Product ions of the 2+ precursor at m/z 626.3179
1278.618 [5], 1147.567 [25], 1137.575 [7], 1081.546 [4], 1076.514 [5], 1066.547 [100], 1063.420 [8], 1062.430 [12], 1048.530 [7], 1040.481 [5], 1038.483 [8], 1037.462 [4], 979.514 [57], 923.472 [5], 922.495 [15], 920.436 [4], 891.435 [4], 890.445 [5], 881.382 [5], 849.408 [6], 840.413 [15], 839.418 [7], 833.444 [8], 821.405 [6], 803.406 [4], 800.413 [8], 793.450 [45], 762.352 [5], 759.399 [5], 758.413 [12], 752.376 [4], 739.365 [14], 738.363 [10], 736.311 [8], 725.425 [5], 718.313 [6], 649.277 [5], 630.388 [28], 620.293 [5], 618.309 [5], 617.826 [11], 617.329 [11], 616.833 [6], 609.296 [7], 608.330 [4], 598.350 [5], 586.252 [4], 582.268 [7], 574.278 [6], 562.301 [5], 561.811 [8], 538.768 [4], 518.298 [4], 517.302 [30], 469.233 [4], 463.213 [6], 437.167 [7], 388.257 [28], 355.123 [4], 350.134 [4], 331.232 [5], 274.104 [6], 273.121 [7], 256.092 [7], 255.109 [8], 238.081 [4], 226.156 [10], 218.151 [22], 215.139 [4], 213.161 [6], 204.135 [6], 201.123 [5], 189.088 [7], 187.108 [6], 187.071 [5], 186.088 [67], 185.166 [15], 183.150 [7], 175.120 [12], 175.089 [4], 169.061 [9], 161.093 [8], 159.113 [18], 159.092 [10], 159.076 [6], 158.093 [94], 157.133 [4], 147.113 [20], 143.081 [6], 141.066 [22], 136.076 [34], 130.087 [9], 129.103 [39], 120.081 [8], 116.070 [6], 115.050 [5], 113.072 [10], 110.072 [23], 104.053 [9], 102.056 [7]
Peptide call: NASGEYIEGIAK
Match confidence: confident
Modifications: none
Elemental formula: C54H86N14O20
Calculated monoisotopic mass: 1250.6143 Da
Matched intensity: 58%
Backbone bonds with an ion: 11 of 11
Protein's organism: Methanococcus maripaludis
Residues whose order the peaks leave open: none
Identified fragments: [(1066.547, "y10"), (158.093, "a2"), (186.088, "b2"), (979.514, "y9"), (793.450, "y7"), (129.103, "y1-H2O"), (136.076, "immonium Y"), (517.302, "y5"), (630.388, "y6"), (388.257, "y4"), (218.151, "y2"), (141.066, "int AS-H2O"), (147.113, "y1"), (922.495, "y8"), (169.061, "b2-NH3"), (130.087, "y1-NH3"), (255.109, "b3-H2O"), (256.092, "b3-NH3"), (1048.530, "y10-H2O"), (437.167, "int SGEY"), (273.121, "b3"), (1137.575, "y11"), (102.056, "immonium E"), (274.104, "int SGE"), (718.313, "b7-NH3"), (159.076, "int AS"), (201.123, "y2-NH3"), (331.232, "y3"), (187.071, "int GE"), (350.134, "int GEY")]

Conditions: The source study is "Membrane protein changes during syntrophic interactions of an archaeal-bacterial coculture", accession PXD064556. The study's record names Nitratidesulfovibrio vulgaris str. Hildenborough and Methanococcus maripaludis S2. Sample conditions: material: whole cells; medium: CCMA medium, anaerobic, 37 °C; time: stationary phase. Enzymatic digestion was performed using trypsin. The spectra come from Orbitrap Exploris 480, and fragmentation was by HCD.